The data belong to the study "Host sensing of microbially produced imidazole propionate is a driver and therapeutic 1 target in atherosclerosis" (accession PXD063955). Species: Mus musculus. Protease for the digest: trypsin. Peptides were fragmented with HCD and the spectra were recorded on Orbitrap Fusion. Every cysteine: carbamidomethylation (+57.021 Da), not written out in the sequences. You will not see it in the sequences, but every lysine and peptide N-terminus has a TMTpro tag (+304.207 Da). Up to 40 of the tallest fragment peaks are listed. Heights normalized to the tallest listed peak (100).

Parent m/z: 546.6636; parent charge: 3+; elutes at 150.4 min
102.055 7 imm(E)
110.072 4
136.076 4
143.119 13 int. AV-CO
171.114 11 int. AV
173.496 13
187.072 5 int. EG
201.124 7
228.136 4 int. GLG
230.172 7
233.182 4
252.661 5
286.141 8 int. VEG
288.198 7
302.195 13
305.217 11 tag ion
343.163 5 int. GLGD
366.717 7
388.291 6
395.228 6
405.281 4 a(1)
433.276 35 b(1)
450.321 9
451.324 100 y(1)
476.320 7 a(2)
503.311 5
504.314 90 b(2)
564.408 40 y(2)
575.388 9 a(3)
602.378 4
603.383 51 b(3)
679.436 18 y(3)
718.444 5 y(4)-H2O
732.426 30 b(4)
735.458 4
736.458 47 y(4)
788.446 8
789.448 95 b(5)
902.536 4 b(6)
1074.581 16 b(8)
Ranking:
1) QAVEGLGDLK (confidence 99%)
Theoretical neutral mass: 1636.9645 Da; Error: +2.7 ppm; Explained intensity: 84%; Backbone bonds with an ion: 9 of 9; Observed mass: 1636.969 Da; Order taken from the database: none